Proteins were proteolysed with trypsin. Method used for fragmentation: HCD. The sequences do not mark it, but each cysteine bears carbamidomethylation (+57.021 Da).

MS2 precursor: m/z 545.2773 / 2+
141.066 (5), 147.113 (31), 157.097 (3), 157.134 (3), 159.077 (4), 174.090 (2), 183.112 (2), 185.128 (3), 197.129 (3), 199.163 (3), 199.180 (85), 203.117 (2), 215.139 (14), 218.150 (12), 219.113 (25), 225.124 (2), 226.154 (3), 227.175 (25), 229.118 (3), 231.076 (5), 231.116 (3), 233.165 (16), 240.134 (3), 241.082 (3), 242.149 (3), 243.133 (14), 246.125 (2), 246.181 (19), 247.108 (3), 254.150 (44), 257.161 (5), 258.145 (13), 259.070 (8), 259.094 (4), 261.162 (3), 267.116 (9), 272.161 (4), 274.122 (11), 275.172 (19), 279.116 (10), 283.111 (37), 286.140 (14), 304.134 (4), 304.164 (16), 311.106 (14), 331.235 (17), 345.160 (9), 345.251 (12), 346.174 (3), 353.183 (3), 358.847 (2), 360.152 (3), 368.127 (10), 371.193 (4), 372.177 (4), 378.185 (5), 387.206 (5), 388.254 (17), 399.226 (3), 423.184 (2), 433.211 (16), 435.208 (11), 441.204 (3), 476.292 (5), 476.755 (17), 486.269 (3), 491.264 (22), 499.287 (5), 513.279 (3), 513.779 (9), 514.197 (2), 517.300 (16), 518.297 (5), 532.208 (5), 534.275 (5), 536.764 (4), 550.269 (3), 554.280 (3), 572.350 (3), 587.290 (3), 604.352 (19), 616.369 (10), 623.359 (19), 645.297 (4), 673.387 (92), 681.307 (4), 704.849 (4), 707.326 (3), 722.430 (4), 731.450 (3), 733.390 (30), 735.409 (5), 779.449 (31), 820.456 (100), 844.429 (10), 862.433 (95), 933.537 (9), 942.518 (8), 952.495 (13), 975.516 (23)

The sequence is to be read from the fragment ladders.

Given a precursor m/z of 545.2773 and a charge of 2+, the neutral mass equals 1088.540 Da.

With water plus a proton (19.018) as the starting point, the y ladder from the C-terminus reads:
y1 147.113: +128.095 = K
y2 246.181: +99.068 = V
y3 345.251: +99.070 = V
y4 476.292: +131.041 = M
y5 623.359: +147.067 = F
y6 722.430: +99.071 = V
y7 779.449: +57.019 = G
y8 942.518: +163.069 = Y
From: last y ion; to: whole peptide (MH+); difference: 147.03 = M(+15.99)

b ions read from the N-terminal end; the starting point is a proton (1.007):
b2 311.106: +310.099 = maybe M(+15.99) + Y; order not shown
b3 368.127: +57.021 = G

Record: peptide M[Oxidation]YGVFMVVK, matched; mass 1088.540 Da, calculated.

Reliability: firm
Fragment assignments: 147.113 = y1 | 246.181 = y2 | 345.251 = y3 | 476.292 = y4 | 623.359 = y5 | 722.430 = y6 | 779.449 = y7 | 942.518 = y8 | 311.106 = b2 | 368.127 = b3 | 247.108 = b2-CH4SO | 550.269 = b5-CH4SO | 681.307 = b6-CH4SO | 283.111 = a2 | 513.279 = parent-CH4SO++ | 536.764 = parent-NH3++
Probable second peptide in the scan: LLEELCLAK/2 at m/z 544.80, with 218.150 = y2 | 227.175 = b2 | 331.235 = y3 | 491.264 = y4 | 604.352 = y5 | 733.390 = y6 | 862.433 = y7 | 975.516 = y8